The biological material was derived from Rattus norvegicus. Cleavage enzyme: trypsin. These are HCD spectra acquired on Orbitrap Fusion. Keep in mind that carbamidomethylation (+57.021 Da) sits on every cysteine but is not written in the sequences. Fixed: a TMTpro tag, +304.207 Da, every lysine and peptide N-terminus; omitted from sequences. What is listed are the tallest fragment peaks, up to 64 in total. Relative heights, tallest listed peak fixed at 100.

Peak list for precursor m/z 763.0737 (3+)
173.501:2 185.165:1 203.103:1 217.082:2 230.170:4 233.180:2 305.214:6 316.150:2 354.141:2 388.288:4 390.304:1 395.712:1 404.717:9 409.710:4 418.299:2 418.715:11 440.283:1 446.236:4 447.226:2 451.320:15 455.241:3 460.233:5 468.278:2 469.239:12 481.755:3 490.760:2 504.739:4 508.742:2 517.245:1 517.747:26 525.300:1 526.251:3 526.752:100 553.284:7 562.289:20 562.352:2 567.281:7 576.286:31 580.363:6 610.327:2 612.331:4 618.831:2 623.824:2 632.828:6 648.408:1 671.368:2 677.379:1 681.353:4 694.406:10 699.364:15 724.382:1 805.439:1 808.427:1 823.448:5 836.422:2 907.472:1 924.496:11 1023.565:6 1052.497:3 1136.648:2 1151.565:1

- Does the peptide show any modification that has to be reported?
  No reportable modification.

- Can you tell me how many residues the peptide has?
  Residue count: 15.

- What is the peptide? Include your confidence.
  YGSSHTDVIVTENEK (confidence 99%)

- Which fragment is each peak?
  {"y1": 451.32, "y2": 580.36, "y3": 694.41, "y4": 823.45, "y5": 924.50, "y6": 1023.57, "y7": 1136.65, "b1": 468.28, "b2": 525.30, "b3": 612.33, "b4": 699.36, "b5": 836.42, "b5(2+)": 418.72, "b6(2+)": 469.24, "b7": 1052.50, "b7(2+)": 526.75, "b8": 1151.57, "b8(2+)": 576.29, "b9(2+)": 632.83, "y2-H2O": 562.35, "y3-NH3": 677.38, "y4-H2O": 805.44, "y5-NH3": 907.47, "b4-H2O": 681.35, "b5-H2O(2+)": 409.71, "b6-H2O(2+)": 460.23, "b7-H2O(2+)": 517.75, "b8-H2O(2+)": 567.28, "b9-H2O(2+)": 623.82, "a1": 440.28, "a4": 671.37, "a5": 808.43, "internal TD": 217.08, "internal TDV": 316.15, "internal HTD": 354.14, "intact tag": 305.21}

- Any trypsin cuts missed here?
  No missed cleavages.

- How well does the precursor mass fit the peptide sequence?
  Calculated m/z: 763.0736; error: +0.2 ppm.

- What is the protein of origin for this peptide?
  Delta-1-pyrroline-5-carboxylate synthase (Aldh18a1, A0A8I6AAN3), residues 691 to 705.